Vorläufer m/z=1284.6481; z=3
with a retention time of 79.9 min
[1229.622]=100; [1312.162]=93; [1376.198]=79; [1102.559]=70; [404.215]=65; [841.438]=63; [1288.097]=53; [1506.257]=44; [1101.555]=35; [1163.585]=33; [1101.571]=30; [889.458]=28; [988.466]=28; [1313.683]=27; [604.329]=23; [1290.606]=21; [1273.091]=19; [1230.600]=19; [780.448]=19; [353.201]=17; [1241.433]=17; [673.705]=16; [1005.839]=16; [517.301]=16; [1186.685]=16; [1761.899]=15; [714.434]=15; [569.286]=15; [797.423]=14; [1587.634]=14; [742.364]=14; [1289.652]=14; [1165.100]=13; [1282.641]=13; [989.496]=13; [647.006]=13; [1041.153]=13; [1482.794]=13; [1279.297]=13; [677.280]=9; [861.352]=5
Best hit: ENISNAIVM(ox)IQPSLTSYSFNSGPQAALLDVASIAADK (strong)
Modifications: oxidation on M9 | Formula: C168H271N43O58S | Monoisotopic mass: 3850.9299 Da | Intensity explained: 56% | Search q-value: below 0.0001 | Order not fixed by the main ion series: E1-I7, P12-L14, T15-G22, P23-A25, A26-L28, D29-A31, A34-K37
Fragment matches:
1229.62  b11
1312.16  y26^2+
1376.20  y27^2+
404.22  y4
841.44  b8
1506.26  y29^2+
1101.56  b10
1163.59  y23^2+
889.46  y9
988.47  b9
604.33  y6
517.30  y5
1186.69  y12
742.36  b7
1482.79  y15

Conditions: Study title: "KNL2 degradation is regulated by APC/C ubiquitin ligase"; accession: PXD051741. The sample was prepared from Arabidopsis thaliana. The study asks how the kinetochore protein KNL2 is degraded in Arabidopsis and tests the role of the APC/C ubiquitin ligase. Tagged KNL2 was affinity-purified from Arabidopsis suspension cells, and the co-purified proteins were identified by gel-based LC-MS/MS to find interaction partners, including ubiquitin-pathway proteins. Recorded for this sample: extract: IgG bead affinity purification, in-gel tryptic digest. Protease used: trypsin. Run on maXis.